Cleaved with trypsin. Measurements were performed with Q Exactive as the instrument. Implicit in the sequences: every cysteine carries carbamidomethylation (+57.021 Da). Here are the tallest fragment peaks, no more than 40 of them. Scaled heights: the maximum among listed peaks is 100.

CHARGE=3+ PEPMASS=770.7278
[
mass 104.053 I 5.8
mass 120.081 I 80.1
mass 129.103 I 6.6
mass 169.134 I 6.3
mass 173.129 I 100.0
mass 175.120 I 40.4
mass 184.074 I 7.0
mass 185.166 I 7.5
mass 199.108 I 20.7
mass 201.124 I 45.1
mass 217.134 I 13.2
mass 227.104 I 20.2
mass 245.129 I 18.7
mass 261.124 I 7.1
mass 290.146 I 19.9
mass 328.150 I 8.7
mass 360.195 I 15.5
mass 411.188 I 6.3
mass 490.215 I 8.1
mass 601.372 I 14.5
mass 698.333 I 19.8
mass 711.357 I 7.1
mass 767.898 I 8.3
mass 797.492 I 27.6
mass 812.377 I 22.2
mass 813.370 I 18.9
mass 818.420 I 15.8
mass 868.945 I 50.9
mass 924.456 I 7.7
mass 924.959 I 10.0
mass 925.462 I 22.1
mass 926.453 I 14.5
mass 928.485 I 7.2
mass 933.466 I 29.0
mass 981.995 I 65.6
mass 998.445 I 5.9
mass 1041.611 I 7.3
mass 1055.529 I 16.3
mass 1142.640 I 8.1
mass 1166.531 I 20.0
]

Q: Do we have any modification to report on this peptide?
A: Modifications to report: none.

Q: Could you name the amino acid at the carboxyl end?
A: Arginine, R.

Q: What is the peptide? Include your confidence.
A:
1. SIFPETTIVRPAPMFGFEDR, very high, 99%

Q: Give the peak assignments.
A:
| m/z | ion |
|---|---|
| 175.120 | y1 |
| 290.146 | y2 |
| 998.445 | y8 |
| 1166.531 | y10 |
| 711.357 | y12++ |
| 767.898 | y13++ |
| 818.420 | y14++ |
| 868.945 | y15++ |
| 933.466 | y16++ |
| 981.995 | y17++ |
| 1055.529 | y18++ |
| 201.124 | b2 |
| 924.456 | y16-H2O++ |
| 924.959 | y16-NH3++ |
| 173.129 | a2 |
| 199.108 | int PE-CO |
| 217.134 | int FP-CO |
| 227.104 | int PE |
| 245.129 | int FP |
| 328.150 | int PET |
| 104.053 | M immonium |
| 120.081 | F immonium |
| 925.462 | y16-NH3++ M+1 |

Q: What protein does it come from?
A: NADH-ubiquinone oxidoreductase 40 kDa subunit, mitochondrial (nuo40, P25284), residues 190 to 209.